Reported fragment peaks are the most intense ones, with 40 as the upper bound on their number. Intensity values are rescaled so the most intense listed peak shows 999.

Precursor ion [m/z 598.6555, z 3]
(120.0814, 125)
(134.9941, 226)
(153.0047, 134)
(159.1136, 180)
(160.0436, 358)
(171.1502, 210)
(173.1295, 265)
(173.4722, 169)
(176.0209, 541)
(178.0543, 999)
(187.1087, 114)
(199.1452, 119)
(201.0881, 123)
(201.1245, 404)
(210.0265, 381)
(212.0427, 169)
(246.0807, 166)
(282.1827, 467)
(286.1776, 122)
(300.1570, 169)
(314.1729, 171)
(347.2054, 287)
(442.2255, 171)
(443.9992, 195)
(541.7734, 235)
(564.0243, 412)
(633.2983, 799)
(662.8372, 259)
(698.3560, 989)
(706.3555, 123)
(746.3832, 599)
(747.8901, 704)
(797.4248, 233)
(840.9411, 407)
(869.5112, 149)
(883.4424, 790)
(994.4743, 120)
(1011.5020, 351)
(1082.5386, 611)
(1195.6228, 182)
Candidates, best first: {"ISVVAEIAQHLGNDTAR": 0.99}
Modified residues: none | Formula: C76H128N24O26 | Mass error: +0.8 ppm | Explained intensity: 69% | Protein's organism: Kuenenia stuttgartiensis | Order not shown by the fragments: G12-D14, T15-R17
Identified fragments:
y3 +TAR: 347.21
y6 +GND: 633.30
y7 +L: 746.38
y8 +H: 883.44
y8++: 442.23
y9 +Q: 1011.50
y10 +A: 1082.54
y10++: 541.77
y11 +I: 1195.62
y12++ +E: 662.84
y13++ +A: 698.36
y14++ +V: 747.89
y15++ +V: 797.42
y16++ +S: 840.94
b2 +IS: 201.12
y9-NH3: 994.47
b3-H2O: 282.18
a2: 173.13
SV-CO internal: 159.11
VV-CO internal: 171.15
SV internal: 187.11
VV internal: 199.15
AE internal: 201.09
SVV internal: 286.18
VAE internal: 300.16
AEI internal: 314.17

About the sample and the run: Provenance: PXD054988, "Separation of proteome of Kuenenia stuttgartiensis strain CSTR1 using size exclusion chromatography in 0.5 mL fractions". The biological source of the sample is Candidatus Kuenenia stuttgartensis. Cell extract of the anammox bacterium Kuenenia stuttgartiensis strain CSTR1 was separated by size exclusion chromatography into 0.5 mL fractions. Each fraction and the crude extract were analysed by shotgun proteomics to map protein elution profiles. Conditions of this sample: run type: fraction series; strain: CSTR1; material: cell extract; extract: size exclusion fraction F17 (0.5 mL); fraction: F17. Enzymatic digestion was performed using trypsin. Fragmentation was carried out by HCD, with Orbitrap Fusion as the instrument.